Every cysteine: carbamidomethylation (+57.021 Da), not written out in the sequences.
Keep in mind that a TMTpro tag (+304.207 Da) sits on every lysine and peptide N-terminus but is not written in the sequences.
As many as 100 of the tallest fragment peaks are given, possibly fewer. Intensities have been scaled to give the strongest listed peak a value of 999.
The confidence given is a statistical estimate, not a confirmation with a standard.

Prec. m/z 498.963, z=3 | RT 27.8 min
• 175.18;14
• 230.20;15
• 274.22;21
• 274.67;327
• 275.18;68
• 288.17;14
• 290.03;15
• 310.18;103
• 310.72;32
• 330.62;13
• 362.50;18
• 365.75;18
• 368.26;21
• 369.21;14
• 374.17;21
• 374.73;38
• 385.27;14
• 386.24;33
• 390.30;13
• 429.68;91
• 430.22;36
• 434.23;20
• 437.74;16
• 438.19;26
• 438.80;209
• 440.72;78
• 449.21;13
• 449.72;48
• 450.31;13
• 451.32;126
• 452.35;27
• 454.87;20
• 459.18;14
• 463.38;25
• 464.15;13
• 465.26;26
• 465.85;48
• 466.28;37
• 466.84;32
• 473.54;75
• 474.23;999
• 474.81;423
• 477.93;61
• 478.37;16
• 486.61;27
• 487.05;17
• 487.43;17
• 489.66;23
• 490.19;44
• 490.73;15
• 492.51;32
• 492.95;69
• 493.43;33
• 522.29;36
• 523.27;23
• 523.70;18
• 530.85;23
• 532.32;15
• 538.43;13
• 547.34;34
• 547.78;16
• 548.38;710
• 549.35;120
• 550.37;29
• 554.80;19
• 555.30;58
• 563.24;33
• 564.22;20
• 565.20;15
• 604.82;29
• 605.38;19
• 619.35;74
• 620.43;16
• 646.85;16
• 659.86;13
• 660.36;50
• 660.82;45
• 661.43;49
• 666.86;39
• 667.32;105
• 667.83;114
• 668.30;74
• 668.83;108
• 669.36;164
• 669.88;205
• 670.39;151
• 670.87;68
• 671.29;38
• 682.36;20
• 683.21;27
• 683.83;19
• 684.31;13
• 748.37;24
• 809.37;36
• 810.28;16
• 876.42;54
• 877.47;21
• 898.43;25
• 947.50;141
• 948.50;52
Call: LNESQAPK, probability 98%
Modifications: only the fixed ones; Calculated mass: 1493.8699 Da; Protein's organism: Staphylococcus aureus; Observed mass: 1493.867 Da; Order not fixed by the main ion series: L1-S4
Interpreted peaks: y2^2 at 274.67, y3^2 at 310.18, b5-H2O^2 at 429.68, b5^2 at 438.80, y1 at 451.32, y1 13C at 452.35, b6^2 at 474.23, y2 at 548.38, y2 13C at 549.35, y3 at 619.35, y3 13C at 620.43, b4 at 748.37, b5 at 876.42, b5 13C at 877.47, b6 at 947.50, b6 13C at 948.50

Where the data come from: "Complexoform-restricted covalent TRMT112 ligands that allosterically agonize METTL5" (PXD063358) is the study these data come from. Organism(s): Homo sapiens. Sample conditions: strain: Ramos; material: cells; extract: streptavidin enrichment of probe-labelled proteins (protein-directed ABPP); method: TMT multiplex, MS3, Orbitrap; multiplexed conditions: DMSO or competitors FWG-1A, FWG-1B, FWG-2A, FWG-2B (50 µM, 3 h) followed by alkyne probes FWG-3A, FWG-3B, FWG-4A, FWG-4B (10 µM, 1 h); fraction: 07. Peptides were generated by digestion with trypsin. Fragmented using CID. Fragment tolerance: 0.5 m/z.